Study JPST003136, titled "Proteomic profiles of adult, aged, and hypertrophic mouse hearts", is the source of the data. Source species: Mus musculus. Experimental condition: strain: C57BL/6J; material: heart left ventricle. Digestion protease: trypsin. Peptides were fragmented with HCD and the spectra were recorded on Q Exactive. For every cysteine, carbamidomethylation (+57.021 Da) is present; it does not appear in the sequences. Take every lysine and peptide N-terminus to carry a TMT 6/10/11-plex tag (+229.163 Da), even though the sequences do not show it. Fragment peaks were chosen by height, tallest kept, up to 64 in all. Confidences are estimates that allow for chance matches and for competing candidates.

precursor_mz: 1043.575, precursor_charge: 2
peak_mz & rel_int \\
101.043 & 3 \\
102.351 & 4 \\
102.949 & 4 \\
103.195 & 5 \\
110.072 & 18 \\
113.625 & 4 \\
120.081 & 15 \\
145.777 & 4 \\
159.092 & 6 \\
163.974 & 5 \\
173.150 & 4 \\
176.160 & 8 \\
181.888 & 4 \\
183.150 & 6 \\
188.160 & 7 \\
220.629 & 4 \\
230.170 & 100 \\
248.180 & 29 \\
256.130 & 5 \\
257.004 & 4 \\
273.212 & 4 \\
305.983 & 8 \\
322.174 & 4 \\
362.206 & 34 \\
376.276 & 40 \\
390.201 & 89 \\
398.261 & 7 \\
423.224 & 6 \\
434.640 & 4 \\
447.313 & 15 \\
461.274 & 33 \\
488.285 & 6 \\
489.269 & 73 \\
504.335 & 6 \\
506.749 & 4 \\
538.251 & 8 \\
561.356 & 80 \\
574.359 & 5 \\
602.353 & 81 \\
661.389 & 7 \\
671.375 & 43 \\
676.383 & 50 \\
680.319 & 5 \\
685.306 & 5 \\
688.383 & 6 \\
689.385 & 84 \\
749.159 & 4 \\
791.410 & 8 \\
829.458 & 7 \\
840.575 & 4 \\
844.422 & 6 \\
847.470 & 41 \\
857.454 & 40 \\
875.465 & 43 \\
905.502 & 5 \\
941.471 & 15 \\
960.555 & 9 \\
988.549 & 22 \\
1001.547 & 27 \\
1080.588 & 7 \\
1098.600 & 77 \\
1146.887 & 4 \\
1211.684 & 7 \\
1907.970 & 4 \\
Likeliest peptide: CVLSWLPPLDDGGAK
Certainty: 99%
Other candidates: nothing close
Mods: only the fixed ones | Calculated monoisotopic mass: 2085.1334 Da | Bonds covered: 13 of 14 | Species: Mus musculus
Peak annotations:
* 230.170 = whole tag
* 390.201 = b1
* 689.385 = b4
* 602.353 = b3
* 561.356 = y4
* 1098.600 = y9
* 489.269 = b2
* 676.383 = y5
* 875.465 = b5
* 671.375 = b4-H2O
* 847.470 = a5
* 376.276 = y1
* 857.454 = b5-H2O
* 362.206 = a1
* 461.274 = a2
* 1001.547 = y8
* 988.549 = b6
* 447.313 = y2
* 960.555 = a6
* 791.410 = y6
* 538.251 = int(PPLDD)
* 661.389 = a4
* 1080.588 = y9-H2O
* 1211.684 = y10
* 504.335 = y3
* 423.224 = int(PPLD)
* 159.092 = immonium W
* 574.359 = a3